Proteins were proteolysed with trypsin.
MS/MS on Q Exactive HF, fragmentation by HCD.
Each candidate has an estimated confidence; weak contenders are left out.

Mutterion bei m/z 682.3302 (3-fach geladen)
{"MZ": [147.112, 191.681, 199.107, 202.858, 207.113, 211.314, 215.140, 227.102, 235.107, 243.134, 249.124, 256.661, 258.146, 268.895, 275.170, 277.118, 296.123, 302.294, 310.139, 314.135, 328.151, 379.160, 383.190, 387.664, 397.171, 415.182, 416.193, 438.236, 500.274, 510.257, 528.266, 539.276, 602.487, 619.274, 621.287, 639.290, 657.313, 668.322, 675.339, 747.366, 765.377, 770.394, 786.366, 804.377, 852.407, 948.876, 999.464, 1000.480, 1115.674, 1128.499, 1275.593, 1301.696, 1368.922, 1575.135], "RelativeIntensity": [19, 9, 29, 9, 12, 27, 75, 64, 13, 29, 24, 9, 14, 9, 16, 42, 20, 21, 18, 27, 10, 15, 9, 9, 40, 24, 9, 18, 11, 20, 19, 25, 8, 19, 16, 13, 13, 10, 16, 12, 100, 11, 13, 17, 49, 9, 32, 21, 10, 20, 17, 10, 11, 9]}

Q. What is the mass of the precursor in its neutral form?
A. Result 2043.969 Da; calc: (m/z − 1.00728) × 3.

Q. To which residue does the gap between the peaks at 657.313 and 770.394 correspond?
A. Here the gap is 113.081, a match for leucine or isoleucine (L/I) with its residue mass of 113.084.

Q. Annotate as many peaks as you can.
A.
y_1 147.112
EP-28 internal 199.107
FS-28 internal 207.113
a_2 215.140
EP internal 227.102
FS internal 235.107
b_2 243.134
FE-28 internal 249.124
y_2-17 258.146
y_2 275.170
FE internal 277.118
PES-18 internal 296.123
PET-18 internal 310.139
PES internal 314.135
PET internal 328.151
y_6^2 383.190
PEST internal 415.182
y_3 438.236
PESTI internal 528.266
y_4 539.276
PETYQ internal 619.274
b_6-18 639.290
b_6 657.313
y_5 668.322
y_6-18 747.366
y_6 765.377
b_7 770.394
y_7 852.407
y_8 999.464
y_9 1128.499
y_10 1275.593

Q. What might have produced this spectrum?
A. LEPESTIFEFSPETYQK
ID confidence: 99%

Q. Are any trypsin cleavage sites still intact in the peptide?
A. There are none.

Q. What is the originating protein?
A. Uncharacterized protein (G6F51_005454, A0A9P7CBQ2, Rhizopus oryzae), residues 129 to 145.